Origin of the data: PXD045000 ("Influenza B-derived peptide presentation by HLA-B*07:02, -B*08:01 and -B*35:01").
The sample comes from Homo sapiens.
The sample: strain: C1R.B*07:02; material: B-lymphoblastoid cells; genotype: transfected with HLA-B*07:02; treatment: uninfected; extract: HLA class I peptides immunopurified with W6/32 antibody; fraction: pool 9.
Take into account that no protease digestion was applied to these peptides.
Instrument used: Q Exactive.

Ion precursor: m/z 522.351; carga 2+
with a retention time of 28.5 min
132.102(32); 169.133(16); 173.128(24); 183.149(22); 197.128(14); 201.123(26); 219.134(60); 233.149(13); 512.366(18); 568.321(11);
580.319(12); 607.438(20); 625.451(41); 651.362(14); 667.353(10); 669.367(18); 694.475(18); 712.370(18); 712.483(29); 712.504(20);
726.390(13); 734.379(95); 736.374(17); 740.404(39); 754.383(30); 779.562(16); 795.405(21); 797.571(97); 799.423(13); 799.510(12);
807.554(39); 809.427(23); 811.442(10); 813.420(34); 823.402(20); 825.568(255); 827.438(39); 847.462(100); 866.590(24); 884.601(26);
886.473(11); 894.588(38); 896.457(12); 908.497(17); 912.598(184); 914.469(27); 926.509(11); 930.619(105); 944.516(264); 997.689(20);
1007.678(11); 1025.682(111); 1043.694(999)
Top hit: RVKKLSLSL [99%]
Source protein: Sperm-associated antigen 5 (SPAG5, Q96R06) | Measured neutral mass: 1042.687 Da | Order not fixed by the main ion series: R1-K4
Ions assigned: 132.102 y1, 219.134 y2, 512.366 b4, 625.451 b5, 712.483 b6, 825.568 b7, 912.598 b8, 201.123 y2-H2O, 607.438 b5-H2O, 694.475 b6-H2O, 807.554 b7-H2O, 894.588 b8-H2O, 797.571 a7, 884.601 a8, 1043.694 precursor